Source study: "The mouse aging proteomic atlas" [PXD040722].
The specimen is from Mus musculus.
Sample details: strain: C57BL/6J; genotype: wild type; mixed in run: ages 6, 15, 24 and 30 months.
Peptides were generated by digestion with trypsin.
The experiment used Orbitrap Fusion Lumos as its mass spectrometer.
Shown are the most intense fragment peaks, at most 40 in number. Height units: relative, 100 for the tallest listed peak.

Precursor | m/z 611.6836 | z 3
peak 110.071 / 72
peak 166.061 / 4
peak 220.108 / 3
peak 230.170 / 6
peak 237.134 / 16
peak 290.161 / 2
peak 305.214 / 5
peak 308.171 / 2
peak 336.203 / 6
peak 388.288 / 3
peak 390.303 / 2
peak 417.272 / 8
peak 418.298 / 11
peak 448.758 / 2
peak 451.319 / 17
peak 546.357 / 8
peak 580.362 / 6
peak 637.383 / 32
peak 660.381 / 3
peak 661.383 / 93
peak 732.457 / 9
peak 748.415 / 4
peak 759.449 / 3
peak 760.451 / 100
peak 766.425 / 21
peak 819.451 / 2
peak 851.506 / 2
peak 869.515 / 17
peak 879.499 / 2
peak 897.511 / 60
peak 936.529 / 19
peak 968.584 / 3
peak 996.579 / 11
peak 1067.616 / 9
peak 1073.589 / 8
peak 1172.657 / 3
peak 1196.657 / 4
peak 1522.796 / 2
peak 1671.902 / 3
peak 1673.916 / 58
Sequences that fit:
- [+304.2071]-LQDVHVAEGEK[+304.2071] (99%)
Modified residues: a TMTpro tag on the N-terminus and a TMTpro tag on K11
Precursor error: +0.0 ppm
Intensity explained: 85%
Cleavages seen: 10 of 10
Taxon: Mus musculus
Explained peaks:
y1: 451.319
y2: 580.362
y3: 637.383
y4: 766.425
y6: 936.529
y7: 1073.589
y8: 1172.657
b1: 418.298
b2: 546.357
b3: 661.383
b4: 760.451
b5: 897.511
b6: 996.579
b7: 1067.616
b8: 1196.657
y4-H2O: 748.415
y5-H2O: 819.451
b5-H2O: 879.499
a1: 390.303
a4: 732.457
a5: 869.515
a6: 968.584
internal-VH: 237.134
internal-HVA: 308.171
internal-VHV: 336.203
imm(H): 110.071
cleaved tag: 305.214